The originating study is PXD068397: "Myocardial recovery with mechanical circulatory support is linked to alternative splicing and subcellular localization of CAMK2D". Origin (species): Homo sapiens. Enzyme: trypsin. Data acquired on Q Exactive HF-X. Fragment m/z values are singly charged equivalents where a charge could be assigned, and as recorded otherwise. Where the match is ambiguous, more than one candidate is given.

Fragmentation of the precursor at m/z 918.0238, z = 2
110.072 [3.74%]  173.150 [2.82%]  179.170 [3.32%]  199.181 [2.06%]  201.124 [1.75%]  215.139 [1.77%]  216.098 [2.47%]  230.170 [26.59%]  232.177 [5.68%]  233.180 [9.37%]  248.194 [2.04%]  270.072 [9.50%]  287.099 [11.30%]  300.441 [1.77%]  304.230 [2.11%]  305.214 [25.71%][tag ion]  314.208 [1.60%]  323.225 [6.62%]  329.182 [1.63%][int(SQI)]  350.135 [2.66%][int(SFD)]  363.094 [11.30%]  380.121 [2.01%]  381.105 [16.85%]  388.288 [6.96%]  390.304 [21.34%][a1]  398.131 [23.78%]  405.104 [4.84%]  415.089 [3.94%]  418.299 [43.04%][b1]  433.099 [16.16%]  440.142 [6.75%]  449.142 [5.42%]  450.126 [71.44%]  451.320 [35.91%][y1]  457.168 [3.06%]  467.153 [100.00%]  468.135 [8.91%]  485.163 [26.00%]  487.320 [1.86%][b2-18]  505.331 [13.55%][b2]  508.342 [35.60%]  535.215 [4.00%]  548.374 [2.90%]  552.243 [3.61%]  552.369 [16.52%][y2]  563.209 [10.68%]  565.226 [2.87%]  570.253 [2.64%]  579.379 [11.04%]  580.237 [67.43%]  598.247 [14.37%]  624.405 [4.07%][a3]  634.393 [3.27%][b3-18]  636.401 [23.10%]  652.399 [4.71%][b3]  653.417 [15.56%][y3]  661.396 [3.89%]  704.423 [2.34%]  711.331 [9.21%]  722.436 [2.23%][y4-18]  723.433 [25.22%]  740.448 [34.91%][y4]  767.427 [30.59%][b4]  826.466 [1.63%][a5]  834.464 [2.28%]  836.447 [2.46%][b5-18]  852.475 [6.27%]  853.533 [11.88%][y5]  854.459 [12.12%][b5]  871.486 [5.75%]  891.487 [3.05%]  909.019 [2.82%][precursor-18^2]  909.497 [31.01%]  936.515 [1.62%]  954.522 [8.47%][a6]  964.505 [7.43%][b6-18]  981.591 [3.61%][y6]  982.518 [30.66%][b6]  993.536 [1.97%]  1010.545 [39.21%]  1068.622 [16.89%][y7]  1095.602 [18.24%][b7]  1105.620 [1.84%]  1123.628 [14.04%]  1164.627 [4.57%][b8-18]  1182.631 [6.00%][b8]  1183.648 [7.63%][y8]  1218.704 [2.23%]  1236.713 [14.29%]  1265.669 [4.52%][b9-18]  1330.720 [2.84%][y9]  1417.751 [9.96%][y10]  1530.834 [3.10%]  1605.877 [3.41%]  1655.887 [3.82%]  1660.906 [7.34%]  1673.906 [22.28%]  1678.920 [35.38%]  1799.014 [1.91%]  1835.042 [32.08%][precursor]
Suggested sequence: (+304.21)-ISFDSQISTTK(+304.21) (firm, 99%)
Mods: a TMTpro tag on the N-terminus and a TMTpro tag on K11 | Molecular formula: C69[13C]14H137N15[15N]4O26 | Error: -0.2 ppm | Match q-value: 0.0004 | Protein match: Laminin subunit alpha-5 (LAMA5, O15230)